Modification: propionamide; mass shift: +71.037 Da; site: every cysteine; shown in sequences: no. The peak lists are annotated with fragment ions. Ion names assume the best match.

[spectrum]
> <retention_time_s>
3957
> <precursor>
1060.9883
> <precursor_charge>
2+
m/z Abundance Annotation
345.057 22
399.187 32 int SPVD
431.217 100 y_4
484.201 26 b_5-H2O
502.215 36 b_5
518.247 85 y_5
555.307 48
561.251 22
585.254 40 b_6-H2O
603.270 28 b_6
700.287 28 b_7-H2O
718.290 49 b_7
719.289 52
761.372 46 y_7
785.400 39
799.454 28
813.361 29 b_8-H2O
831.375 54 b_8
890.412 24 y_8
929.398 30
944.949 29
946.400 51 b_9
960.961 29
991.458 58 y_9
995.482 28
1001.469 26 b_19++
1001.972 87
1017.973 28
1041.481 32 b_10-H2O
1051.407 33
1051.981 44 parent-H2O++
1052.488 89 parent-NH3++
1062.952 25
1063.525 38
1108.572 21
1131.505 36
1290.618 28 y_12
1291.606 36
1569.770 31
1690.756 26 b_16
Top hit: DSLGETDIDIATEDKSPVDT - 0.99
Modified residues: none | Elemental formula: C87H141N21O40 | Monoisotopic mass: 2119.9645 Da | Precursor error: -1.1 ppm | Explained intensity: 58% | Protein match: 3',5'-cyclic-AMP phosphodiesterase 4B (PDE4B, Q07343) | Residues: 717-736 | Organism: Homo sapiens | Neutral mass: 2119.962 Da

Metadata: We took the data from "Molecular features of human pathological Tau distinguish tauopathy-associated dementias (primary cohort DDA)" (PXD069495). Biological source: Homo sapiens. Sample details: material: cerebral cortex; clinical group: chronic traumatic encephalopathy; extract: sarkosyl-insoluble fraction. The digesting enzyme was trypsin. Measured on timsTOF Pro.